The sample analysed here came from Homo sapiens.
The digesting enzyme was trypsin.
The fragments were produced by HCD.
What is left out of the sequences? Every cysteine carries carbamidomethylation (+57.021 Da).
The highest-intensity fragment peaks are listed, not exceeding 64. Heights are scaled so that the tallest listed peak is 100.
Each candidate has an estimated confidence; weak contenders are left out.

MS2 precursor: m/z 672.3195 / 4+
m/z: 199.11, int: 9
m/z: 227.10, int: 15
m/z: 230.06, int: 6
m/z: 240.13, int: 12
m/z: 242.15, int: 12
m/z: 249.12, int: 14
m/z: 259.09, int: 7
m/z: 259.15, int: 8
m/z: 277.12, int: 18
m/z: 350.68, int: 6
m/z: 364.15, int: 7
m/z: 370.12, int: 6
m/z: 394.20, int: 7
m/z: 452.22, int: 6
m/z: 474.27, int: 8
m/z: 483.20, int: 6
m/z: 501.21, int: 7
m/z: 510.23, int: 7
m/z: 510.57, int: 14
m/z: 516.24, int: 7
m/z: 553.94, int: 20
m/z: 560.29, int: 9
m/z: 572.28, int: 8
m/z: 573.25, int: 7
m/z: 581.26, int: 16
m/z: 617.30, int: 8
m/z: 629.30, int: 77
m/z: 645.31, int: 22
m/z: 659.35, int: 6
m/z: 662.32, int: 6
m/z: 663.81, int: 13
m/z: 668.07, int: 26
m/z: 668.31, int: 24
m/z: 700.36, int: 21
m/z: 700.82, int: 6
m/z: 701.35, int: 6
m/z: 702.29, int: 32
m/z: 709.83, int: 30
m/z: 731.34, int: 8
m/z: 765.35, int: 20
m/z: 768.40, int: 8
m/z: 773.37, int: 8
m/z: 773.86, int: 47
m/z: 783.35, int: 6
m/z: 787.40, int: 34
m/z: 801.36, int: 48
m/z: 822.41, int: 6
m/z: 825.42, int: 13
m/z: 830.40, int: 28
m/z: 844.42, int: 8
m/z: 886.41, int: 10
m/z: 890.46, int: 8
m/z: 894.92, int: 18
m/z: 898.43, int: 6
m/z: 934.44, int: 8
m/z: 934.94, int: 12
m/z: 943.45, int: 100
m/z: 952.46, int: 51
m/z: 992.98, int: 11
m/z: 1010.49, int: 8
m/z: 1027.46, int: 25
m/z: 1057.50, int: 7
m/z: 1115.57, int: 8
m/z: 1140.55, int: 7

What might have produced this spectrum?
KEGEEEVPEIQEKEEQEEGRER
Certainty: 99%

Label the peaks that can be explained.
int(PE-CO) 199.11, int(PE) 227.10, b2-H2O 240.13, int(IQ) 242.15, int(EE) 259.09, y4++ 259.15, y7++ 452.22, y12+++ 516.24, y13+++ 553.94, b5 573.25, y9++ 581.26, y15+++ 629.30, y10++ 645.31, y16+++ 662.32, precursor-NH3++++ 668.07, precursor-NH3++++ isotope 668.31, y11-H2O++ 700.82, b6 702.29, y11++ 709.83, y12-NH3++ 765.35, a7 773.37, y12++ 773.86, b7-H2O 783.35, b7 801.36, y13++ 830.40, y14++ 894.92, y15-H2O++ 934.44, y15-NH3++ 934.94, y15++ 943.45, y16++ 992.98, b9 1027.46, y17++ 1057.50, b10 1140.55

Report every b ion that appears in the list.
b5, b6, b7, b9 and b10.

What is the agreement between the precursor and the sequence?
The error is +4.6 ppm, given a calculated m/z of 672.3164.

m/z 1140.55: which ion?
The peak at m/z 1140.55 comes from b10, that is, the first 10 residues (KEGEEEVPEI), charge 1+.

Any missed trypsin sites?
n = 3; after K1, K13 and R20.